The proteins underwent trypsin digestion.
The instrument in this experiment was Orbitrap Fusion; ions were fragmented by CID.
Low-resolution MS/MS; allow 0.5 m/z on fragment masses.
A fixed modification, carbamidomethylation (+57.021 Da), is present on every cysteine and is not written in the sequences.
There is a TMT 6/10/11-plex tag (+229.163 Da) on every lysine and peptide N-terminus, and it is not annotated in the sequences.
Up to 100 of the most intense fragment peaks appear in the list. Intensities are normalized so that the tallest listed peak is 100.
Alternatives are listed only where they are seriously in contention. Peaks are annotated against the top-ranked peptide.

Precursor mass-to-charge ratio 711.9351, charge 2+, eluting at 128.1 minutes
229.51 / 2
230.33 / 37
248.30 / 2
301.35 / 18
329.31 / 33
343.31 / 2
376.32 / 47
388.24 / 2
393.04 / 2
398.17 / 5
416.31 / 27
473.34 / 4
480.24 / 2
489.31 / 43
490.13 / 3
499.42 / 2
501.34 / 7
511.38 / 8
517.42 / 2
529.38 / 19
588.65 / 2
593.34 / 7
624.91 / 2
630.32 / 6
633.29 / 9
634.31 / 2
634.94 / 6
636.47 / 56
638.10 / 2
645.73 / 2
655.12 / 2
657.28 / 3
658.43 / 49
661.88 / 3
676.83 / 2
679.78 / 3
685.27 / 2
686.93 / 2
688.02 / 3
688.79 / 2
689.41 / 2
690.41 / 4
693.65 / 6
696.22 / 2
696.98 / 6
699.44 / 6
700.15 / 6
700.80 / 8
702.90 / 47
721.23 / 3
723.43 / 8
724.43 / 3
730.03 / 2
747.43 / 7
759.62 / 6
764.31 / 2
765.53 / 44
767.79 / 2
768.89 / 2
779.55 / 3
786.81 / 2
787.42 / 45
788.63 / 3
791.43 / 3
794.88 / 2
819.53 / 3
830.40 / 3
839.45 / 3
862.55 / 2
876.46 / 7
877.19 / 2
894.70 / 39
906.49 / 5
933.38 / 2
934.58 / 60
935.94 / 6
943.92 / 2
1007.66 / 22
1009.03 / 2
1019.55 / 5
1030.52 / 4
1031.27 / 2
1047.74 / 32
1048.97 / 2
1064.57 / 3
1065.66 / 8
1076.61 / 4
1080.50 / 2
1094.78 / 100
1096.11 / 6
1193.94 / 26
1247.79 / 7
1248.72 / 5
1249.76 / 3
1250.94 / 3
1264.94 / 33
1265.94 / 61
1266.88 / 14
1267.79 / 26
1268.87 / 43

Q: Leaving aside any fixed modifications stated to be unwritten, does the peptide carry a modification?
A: Negative.

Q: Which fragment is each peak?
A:
y1 376.32
y2 489.31
y3 636.47
y4 765.53
y5 894.70
y6 1007.66
y7 1094.78
b1 329.31
b2 416.31
b3 529.38
b4 658.43
b5 787.42
b6 934.58
b7 1047.74
y4-H2O 747.43
y5-H2O 876.46
y7-H2O 1076.61
b3-H2O 511.38
a1 301.35
a2 388.24
a3 501.34
p-H2O(2+) 702.90
y2 M+1 490.13

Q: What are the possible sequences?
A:
* VSLEEFLK 99%

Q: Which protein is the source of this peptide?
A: Calmodulin-related protein (PAPYR_9594, A0ABQ8UCR8), residues 171 to 178.

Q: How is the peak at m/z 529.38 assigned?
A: The ion b3 gives the peak at m/z 529.38; it corresponds to the first 3 residues (VSL), charge 1+.

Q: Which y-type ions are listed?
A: y1, y2, y3, y4, y5, y6 and y7.

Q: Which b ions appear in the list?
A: b1, b2, b3, b4, b5, b6 and b7.